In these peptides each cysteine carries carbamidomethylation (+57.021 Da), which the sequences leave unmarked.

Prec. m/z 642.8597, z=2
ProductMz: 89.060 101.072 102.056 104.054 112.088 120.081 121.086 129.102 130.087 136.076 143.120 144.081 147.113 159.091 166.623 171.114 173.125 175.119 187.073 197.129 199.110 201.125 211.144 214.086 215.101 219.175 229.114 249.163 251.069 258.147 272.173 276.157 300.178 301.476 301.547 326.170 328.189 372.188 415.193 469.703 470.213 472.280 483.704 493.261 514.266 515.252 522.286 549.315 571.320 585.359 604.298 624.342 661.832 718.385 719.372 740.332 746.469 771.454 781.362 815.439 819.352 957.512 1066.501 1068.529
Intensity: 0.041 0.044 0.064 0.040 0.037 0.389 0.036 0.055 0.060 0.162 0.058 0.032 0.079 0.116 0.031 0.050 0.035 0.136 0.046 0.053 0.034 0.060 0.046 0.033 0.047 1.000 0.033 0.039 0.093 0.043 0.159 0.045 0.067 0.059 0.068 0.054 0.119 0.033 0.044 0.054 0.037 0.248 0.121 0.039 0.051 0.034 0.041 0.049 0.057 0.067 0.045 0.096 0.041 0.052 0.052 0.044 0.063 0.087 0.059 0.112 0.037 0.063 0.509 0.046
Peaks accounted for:
m/z 147.113: y1+
m/z 276.157: y2+
m/z 472.280: y4+
m/z 585.359: y5+
m/z 771.454: y6+
m/z 957.512: y7+
m/z 215.101: b2+
m/z 328.189: b3+
m/z 514.266: b4+
m/z 129.102: y1-H2O+
m/z 130.087: y1-NH3+
m/z 258.147: y2-H2O+
m/z 102.056: immonium E
m/z 159.091: immonium W
ID: (fo)-SVLWWLPVEK (good, 90%)
Mods: formylation on the N-terminus
Formula: C64H93N13O15
Monoisotopic mass: 1283.6914 Da
Intensity explained: 20%
From protein: Inactive C-alpha-formylglycine-generating enzyme 2 (SUMF2, Q8NBJ7)
Species: Homo sapiens

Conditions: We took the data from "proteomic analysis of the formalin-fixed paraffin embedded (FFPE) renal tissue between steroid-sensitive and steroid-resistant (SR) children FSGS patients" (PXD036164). Derived from Homo sapiens. Experimental condition: material: kidney biopsy, formalin-fixed paraffin-embedded; clinical group: focal segmental glomerulosclerosis (children). Protein cleavage by trypsin. The mass spectrometer used was Q Exactive HF, with HCD as the fragmentation method.